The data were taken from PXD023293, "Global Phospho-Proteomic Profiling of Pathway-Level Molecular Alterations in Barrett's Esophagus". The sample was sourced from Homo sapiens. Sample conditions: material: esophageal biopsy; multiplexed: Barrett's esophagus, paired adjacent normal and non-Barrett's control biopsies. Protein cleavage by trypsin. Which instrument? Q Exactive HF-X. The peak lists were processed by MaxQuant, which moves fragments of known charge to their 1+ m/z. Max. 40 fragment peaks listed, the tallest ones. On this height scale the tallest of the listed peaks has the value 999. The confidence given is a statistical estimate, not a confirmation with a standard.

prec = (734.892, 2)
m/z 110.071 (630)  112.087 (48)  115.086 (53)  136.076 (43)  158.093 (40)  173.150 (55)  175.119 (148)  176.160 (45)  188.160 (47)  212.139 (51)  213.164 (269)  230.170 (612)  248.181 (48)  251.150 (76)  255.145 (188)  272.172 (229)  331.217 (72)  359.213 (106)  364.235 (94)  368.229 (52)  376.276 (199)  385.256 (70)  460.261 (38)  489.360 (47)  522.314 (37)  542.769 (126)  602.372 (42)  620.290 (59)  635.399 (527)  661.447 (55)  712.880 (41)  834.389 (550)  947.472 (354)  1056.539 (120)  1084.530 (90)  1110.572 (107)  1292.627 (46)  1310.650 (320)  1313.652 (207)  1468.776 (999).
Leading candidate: [+229.1629]-ETC[+57.0215]VDLHLPR
Probability: 99%
Modified residues: a TMT 6/10/11-plex tag on the N-terminus and carbamidomethylation on C3
Molecular formula: C60[13C]4H106N17[15N]O19S
Cleavages seen: 8 of 9
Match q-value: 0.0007
Source protein: Serpin B4 (SERPINB4, P48594)
Taxon: Homo sapiens
Identified fragments:
110.071: imm. H
112.087: imm. R-NH3
158.093: y1-NH3
175.119: y1
230.170: cleaved tag
251.150: internal LH
255.145: y2-NH3
272.172: y2
331.217: a1
359.213: b1
364.235: internal LHL
368.229: y3-NH3
385.256: y3
460.261: b2
522.314: y4
542.769: b7++
620.290: b3
635.399: y5
834.389: b5
947.472: b6
1056.539: a7
1084.530: b7
1110.572: y9
1468.776: precursor